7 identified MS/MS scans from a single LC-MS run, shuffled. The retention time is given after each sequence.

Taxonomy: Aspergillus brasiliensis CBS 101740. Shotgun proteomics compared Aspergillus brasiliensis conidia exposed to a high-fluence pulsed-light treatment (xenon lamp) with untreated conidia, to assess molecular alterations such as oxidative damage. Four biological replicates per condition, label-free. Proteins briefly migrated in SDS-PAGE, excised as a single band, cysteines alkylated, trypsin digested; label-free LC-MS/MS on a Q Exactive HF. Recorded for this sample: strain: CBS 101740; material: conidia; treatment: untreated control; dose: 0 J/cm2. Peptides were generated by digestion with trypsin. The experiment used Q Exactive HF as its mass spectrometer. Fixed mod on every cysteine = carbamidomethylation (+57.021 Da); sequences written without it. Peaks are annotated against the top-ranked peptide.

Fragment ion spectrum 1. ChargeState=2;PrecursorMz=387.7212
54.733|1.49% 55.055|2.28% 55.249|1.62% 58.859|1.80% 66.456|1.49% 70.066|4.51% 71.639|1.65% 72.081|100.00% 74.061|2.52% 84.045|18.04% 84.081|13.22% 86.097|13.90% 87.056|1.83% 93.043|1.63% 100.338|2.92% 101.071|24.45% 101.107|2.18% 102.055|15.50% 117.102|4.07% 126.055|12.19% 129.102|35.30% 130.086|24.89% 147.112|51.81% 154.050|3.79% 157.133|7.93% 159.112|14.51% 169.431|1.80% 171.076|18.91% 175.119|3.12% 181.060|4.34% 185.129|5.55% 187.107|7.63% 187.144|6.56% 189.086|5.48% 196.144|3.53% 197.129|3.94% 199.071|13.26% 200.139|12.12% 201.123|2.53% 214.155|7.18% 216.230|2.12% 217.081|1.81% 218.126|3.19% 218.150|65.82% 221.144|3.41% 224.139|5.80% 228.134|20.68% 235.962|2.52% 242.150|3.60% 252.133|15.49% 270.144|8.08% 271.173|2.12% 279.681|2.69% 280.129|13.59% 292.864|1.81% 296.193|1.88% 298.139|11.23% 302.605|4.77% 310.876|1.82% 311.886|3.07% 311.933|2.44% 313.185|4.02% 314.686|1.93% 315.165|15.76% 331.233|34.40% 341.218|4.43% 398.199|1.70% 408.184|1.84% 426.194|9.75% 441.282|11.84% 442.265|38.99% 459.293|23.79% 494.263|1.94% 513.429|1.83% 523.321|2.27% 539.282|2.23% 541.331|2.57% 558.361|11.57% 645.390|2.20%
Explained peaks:
147.112	y1
218.150	y2
331.233	y3
459.293	y4
558.361	y5
279.681	y5++
645.390	y6
217.081	b2
129.102	y1-H2O
130.086	y1-NH3
200.139	y2-H2O
201.123	y2-NH3
441.282	y4-H2O
442.265	y4-NH3
541.331	y5-NH3
271.173	y5-NH3++
314.686	y6-NH3++
199.071	b2-H2O
298.139	b3-H2O
426.194	b4-H2O
539.282	b5-H2O
102.055	a1
189.086	a2
157.133	internal-IA-CO
159.112	internal-SV-CO
185.129	internal-IA
187.107	internal-SV
214.155	internal-QI-CO
228.134	internal-VQ
242.150	internal-QI
313.185	internal-QIA
315.165	internal-SVQ
341.218	internal-VQI
72.081	imm. V
84.045	imm. E-H2O
84.081	imm. K-NH3
86.097	imm. L/I
101.071	imm. Q
101.107	imm. K
Peptide: ESVQIAK (0.99)
Retention time: 11.7 min

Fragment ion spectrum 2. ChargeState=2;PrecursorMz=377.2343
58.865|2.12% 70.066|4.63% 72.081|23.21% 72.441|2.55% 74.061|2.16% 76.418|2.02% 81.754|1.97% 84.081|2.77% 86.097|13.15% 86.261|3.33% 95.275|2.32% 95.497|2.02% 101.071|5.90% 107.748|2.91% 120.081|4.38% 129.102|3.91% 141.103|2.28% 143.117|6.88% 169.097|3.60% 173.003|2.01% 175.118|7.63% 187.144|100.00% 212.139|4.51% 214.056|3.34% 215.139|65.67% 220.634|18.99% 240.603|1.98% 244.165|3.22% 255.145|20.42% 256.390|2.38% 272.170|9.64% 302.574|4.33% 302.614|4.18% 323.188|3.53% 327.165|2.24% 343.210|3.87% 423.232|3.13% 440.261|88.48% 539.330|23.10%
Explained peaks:
175.118	y1
272.170	y2
343.210	y3
440.261	y4
220.634	y4++
539.330	y5
215.139	b2
255.145	y2-NH3
423.232	y4-NH3
74.061	a1
187.144	a2
141.103	internal-PA-CO
169.097	internal-PA
70.066	imm. P
72.081	imm. V
86.097	imm. L/I
Peptide: TLVPAPR (0.99)
Retention time: 21.8 min

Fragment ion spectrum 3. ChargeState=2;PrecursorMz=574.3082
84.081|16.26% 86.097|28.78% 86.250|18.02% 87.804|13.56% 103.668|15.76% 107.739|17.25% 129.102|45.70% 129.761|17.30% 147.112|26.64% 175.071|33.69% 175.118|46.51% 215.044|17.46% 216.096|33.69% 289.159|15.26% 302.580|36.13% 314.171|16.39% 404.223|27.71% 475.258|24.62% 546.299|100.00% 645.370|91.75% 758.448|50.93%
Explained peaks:
175.118	y1
404.223	y3
475.258	y4
546.299	y5
645.370	y6
758.448	y7
175.071	b2
216.096	internal-SQ
86.097	imm. L/I
Peptide: SSSQLVAATQR (0.99)
Retention time: 16.9 min

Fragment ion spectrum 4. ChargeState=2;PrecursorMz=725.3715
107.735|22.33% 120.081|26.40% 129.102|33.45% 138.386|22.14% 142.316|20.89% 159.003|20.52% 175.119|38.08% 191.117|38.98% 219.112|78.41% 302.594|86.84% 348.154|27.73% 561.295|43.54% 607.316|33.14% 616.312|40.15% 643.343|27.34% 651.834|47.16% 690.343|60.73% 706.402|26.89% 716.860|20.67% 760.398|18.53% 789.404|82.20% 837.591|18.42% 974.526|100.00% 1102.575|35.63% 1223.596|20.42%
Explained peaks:
175.119	y1
561.295	y5
690.343	y6
789.404	y7
974.526	y9
1102.575	y10
616.312	y11++
651.834	y12++
219.112	b2
348.154	b3
760.398	b7
607.316	y11-H2O++
191.117	a2
716.860	prec-NH3++
120.081	imm. F
Peptide: FAEQGKVESAVER (0.99)
Retention time: 21.6 min

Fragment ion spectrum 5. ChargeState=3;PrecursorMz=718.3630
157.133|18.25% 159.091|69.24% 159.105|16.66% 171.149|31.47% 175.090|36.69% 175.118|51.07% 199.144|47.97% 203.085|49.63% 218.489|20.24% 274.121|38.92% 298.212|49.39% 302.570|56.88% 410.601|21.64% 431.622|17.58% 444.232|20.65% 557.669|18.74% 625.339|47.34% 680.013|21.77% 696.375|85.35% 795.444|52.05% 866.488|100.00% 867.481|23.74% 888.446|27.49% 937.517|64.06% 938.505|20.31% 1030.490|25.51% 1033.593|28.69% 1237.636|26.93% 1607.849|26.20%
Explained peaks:
175.118	y1
625.339	y5
696.375	y6
795.444	y7
866.488	y8
937.517	y9
1237.636	y11
203.085	b2
274.121	b3
175.090	a2
159.091	imm. W
Peptide: MAAAGCQLLNWAAVAAEIHR (0.99)
Retention time: 79.6 min

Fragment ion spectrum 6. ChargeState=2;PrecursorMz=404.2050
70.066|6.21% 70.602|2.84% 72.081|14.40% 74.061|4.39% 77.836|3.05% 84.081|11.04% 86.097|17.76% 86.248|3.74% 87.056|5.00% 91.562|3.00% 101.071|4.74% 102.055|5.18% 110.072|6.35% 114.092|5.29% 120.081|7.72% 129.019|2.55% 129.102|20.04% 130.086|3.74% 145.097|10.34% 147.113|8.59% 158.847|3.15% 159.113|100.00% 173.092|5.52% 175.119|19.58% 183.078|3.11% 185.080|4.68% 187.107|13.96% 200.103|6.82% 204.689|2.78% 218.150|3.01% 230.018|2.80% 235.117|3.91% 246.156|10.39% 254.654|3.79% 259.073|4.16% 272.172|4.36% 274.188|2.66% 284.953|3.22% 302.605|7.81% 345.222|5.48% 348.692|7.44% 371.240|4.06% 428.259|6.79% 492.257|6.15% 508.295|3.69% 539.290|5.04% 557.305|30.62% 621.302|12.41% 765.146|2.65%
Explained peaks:
175.119	y1
246.156	y2
345.222	y3
492.257	y4
621.302	y5
187.107	b2
428.259	y4-CH4SO
557.305	y5-CH4SO
159.113	a2
72.081	imm. V
102.055	imm. E
Peptide: SVEM[Oxidation]VAR (0.99)
Retention time: 7.5 min

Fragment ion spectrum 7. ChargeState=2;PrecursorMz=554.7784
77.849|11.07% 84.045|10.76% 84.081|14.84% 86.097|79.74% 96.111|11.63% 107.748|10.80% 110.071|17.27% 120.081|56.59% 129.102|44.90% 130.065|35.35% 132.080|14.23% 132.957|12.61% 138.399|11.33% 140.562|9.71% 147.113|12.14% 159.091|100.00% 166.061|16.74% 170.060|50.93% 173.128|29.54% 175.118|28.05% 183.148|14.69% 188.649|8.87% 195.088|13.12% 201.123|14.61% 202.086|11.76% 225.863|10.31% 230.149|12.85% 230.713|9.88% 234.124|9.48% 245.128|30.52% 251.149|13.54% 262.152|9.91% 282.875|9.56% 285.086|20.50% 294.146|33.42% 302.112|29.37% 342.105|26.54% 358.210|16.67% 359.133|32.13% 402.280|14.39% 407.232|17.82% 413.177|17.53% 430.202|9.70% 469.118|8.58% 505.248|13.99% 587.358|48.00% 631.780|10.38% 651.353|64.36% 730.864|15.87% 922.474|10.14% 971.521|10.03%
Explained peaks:
147.113	y1
294.146	y2
407.232	y3
651.353	y5
922.474	y8
302.112	b2
359.133	b3
129.102	y1-H2O
230.149	y2-CH4SO
587.358	y5-CH4SO
358.210	internal-PFI
505.248	internal-PFIM[Oxidation]
84.081	imm. K-NH3
86.097	imm. L/I
120.081	imm. F
159.091	imm. W
Peptide: WDGVPFIM[Oxidation]K (0.99)
Retention time: 62.0 min